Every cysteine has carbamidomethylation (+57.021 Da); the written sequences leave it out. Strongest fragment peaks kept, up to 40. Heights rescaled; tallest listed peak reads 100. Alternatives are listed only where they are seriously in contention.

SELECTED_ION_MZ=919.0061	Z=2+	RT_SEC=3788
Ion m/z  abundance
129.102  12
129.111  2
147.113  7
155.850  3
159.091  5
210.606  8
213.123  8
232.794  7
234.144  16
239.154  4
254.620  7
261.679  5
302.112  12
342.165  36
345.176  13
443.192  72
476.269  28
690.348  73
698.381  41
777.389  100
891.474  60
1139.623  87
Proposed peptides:
1. [Formyl]-AIELKDPVENAGAQLIK - very weak
Ions assigned:
- 129.102: y_1-H2O
- 147.113: y_1
- 213.123: b_2
- 342.165: b_3

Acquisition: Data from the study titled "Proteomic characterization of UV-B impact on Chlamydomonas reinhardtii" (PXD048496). The sample material stems from Chlamydomonas reinhardtii. Experimental condition: material: cells, membrane-enriched pellet; treatment: control (UV-B blocked); time: 16 h; medium: High Salt Medium. The protein sample was treated with trypsin for digestion. Acquired on Q Exactive HF.